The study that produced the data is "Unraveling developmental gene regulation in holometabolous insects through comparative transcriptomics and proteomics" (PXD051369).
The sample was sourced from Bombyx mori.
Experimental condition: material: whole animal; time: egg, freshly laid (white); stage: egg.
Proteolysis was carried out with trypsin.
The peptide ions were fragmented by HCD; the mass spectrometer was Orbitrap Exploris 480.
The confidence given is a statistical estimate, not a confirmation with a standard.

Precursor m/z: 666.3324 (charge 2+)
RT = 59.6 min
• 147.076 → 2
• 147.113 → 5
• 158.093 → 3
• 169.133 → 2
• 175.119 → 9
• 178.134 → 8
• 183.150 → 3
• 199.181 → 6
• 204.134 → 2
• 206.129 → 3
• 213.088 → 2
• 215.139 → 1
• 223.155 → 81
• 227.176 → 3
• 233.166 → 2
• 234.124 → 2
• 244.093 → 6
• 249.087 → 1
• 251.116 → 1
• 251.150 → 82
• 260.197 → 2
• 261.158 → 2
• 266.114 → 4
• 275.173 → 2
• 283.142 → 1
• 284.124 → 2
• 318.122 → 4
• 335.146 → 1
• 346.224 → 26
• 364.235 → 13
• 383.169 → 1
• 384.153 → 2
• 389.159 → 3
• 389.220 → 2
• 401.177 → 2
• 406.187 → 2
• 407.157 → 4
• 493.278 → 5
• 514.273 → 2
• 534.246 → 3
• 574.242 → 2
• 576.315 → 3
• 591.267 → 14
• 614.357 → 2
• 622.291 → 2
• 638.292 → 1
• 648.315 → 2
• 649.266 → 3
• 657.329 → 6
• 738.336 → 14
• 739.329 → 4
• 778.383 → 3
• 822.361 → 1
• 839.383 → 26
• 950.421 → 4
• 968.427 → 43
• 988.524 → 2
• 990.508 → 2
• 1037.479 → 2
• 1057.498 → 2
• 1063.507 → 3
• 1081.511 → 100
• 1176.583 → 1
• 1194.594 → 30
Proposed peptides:
* HLIETFGGAAC[Carbamidomethyl]R - firm, 99%
Monoisotopic mass: 1330.6452 Da | Precursor mass error: +3.8 ppm | Share of listed intensity explained: 84% | Bond coverage: 10 of 11 | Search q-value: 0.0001 | Protein match: Egg-specific protein (693022, Q17219) | Location: 395-406 | Taxon: Bombyx mori | Stretches of unproven order: G8-A9
Ions assigned:
158.093: y1-NH3
175.119: y1
199.181: int(LI-CO)
223.155: a2
227.176: int(LI)
251.150: b2
318.122: y2-NH3
335.146: y2
346.224: b3-H2O
364.235: b3
389.159: y3-NH3
406.187: y3
493.278: b4
534.246: y5
574.242: y6-NH3
576.315: b5-H2O
591.267: y6
657.329: precursor-H2O²⁺
738.336: y7
822.361: y8-NH3
839.383: y8
950.421: y9-H2O
968.427: y9
1063.507: y10-H2O
1081.511: y10
1176.583: y11-H2O
1194.594: y11